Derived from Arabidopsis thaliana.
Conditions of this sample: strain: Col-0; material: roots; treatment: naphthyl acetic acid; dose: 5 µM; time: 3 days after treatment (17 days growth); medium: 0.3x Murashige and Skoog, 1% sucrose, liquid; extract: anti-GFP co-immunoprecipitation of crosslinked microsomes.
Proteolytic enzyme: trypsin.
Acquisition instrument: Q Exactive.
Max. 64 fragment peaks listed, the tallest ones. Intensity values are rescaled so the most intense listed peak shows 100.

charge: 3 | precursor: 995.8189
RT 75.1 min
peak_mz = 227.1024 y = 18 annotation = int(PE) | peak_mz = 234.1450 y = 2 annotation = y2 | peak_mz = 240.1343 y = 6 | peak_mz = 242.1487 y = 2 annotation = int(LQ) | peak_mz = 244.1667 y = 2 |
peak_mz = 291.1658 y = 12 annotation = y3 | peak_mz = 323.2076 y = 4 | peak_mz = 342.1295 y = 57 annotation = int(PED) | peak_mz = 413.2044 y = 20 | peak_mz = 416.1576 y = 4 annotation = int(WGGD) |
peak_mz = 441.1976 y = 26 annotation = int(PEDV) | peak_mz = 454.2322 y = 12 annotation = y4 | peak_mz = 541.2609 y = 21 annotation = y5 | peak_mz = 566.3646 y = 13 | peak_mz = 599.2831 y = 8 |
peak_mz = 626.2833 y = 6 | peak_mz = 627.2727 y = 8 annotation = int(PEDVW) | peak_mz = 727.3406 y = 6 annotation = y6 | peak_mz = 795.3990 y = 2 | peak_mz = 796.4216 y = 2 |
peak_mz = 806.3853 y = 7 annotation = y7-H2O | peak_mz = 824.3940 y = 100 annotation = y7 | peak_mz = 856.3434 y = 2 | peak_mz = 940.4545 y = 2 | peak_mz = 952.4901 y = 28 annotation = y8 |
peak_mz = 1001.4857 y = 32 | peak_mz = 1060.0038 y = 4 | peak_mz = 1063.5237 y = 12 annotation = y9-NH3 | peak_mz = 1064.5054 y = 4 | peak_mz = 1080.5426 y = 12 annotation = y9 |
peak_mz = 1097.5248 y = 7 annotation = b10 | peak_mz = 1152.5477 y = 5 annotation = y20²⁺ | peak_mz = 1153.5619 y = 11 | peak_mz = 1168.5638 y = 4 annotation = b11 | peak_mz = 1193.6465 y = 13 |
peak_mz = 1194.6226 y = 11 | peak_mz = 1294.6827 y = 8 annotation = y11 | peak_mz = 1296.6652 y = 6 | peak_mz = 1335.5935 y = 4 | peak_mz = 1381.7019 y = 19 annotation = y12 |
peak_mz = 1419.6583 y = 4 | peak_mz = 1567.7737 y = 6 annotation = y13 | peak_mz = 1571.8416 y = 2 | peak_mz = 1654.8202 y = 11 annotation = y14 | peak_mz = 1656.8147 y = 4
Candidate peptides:
1) KLPEDVWGGDAYSWSTLQKPWSYGSK [very high]
Formula: C139H197N33O41; Calculated mass: 2984.4345 Da; Cleavages seen: 15 of 25; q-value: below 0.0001; Measured neutral mass: 2984.435 Da; Stretches of unproven order: K1-V6, W7-D10, T16-L17, S25-K26